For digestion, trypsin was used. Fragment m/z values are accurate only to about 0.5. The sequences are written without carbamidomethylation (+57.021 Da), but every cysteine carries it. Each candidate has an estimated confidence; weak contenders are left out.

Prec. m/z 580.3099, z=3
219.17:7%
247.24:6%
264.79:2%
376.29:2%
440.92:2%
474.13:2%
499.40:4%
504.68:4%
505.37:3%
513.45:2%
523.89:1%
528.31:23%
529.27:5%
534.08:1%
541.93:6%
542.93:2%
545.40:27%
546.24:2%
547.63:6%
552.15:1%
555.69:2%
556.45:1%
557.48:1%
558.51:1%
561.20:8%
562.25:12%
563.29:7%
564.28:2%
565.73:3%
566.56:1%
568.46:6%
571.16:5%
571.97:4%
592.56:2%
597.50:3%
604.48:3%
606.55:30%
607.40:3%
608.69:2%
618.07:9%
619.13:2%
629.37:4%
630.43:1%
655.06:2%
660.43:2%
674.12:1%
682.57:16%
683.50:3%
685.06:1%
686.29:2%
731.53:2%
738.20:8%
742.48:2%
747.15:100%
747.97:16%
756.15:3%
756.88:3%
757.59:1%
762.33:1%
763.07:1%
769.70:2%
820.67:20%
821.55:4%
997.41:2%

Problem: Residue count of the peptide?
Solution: 14 residues.

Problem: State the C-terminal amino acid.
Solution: R = arginine.

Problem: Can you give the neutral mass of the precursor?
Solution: 1737.908 Da; that is (m/z − 1.00728) times 3.

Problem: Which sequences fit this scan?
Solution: VFEEILEHITPQQR
How sure: secure

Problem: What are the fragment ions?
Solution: 219.17 is a2, 247.24 is b2, 264.79 is y4++, 499.40 is b8++, 528.31 is y4, 529.27 is y4 iso1, 606.55 is b10++, 618.07 is y10++, 629.37 is y5, 630.43 is y5 iso1, 682.57 is y11++, 731.53 is b6, 742.48 is y6, 747.15 is y12++, 820.67 is y13++, 997.41 is b8

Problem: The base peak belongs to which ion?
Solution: The signal at m/z 747.15 is annotated y12++: the last 12 residues (EEILEHITPQQR), charge 2+.

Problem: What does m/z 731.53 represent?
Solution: For m/z 731.53, the assignment is b6: the first 6 residues (VFEEIL), charge 1+.

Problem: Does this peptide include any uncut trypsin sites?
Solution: Zero.